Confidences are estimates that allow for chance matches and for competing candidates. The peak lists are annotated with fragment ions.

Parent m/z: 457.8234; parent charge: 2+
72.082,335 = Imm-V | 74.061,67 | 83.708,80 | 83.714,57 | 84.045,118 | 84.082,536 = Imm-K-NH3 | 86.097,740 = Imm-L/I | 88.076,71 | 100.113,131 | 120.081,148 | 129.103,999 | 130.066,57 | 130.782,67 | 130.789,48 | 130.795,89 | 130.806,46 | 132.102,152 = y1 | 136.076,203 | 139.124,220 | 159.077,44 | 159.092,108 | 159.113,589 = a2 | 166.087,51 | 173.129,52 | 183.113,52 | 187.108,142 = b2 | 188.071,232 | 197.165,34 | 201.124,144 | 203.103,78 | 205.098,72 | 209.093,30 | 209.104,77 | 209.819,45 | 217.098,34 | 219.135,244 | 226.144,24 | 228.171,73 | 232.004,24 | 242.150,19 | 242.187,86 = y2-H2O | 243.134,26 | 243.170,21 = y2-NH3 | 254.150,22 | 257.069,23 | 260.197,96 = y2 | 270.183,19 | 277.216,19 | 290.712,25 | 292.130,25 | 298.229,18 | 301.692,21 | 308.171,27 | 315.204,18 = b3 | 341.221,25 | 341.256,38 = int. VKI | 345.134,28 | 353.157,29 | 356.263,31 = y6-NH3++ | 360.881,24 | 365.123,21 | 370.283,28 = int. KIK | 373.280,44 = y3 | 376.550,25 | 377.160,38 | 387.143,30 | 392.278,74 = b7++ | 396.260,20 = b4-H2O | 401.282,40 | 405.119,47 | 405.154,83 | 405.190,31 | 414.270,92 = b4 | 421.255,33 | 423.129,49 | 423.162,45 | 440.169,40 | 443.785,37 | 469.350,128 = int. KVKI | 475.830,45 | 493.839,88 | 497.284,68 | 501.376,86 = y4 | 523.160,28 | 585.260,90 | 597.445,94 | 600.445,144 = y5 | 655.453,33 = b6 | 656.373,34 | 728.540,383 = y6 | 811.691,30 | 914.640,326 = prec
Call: SVKVKIKL
Match confidence: confident
Runners-up: nothing close
Modified residues: none | Molecular formula: C43H83N11O10 | Mass error: -0.2 ppm | Explained intensity: 45% | Cleavages seen: 6 of 7 | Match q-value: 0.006 | Observed mass: 913.632 Da | Order taken from the database: S1-V2

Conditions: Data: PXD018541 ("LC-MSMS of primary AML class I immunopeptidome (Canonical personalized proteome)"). Organism: Homo sapiens. Recorded for this sample: material: leukemic blasts; clinical group: acute myeloid leukemia; extract: MHC class I peptides. Peptides analyzed as is, no protease digest. Run on Q Exactive HF.